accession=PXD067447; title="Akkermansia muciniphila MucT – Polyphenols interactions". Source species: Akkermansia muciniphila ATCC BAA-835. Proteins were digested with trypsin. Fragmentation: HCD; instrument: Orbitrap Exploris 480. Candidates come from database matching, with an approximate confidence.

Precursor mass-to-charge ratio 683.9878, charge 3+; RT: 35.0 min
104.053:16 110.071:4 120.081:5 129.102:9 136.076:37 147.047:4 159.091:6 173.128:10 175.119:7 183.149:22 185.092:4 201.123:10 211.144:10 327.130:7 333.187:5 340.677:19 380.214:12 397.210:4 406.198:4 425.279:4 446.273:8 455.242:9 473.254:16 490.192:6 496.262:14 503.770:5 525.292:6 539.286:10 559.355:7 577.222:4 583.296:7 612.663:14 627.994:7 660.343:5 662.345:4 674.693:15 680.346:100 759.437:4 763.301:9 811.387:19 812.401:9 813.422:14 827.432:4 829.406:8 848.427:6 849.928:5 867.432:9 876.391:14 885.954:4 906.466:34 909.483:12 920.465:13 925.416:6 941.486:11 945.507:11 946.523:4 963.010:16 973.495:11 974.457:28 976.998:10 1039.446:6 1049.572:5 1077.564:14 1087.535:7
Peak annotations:
- y1, 175.12
- y4, 496.26
- y5, 583.30
- y6, 680.35
- y6^2+, 340.68
- y7, 811.39
- y7^2+, 406.20
- y8, 974.46
- y9, 1087.54
- y15^2+, 925.42
- b2, 201.12
- a2, 173.13
- internal-SP, 185.09
- internal-PND, 327.13
- internal-PNDY, 490.19
- internal-PNDYS, 577.22
- internal-PNDYSW, 763.30
- immonium M, 104.05
- immonium H, 110.07
- immonium Y, 136.08
- immonium W, 159.09
Best match: ISPNDYSWIYMPSPSHR (near certain, 99%)
Mods: none; Elemental formula: C93H132N24O27S; Monoisotopic mass: 2048.9414 Da; Error: +0.1 ppm; Share of listed intensity explained: 45%; Bond coverage: 8 of 16; Protein: UDP-galactopyranose mutase (Amuc_1072, B2UR13); Location: 288-304; Protein's organism: Akkermansia muciniphila; Order taken from the database: I1-S2, P3-W8, P14-H16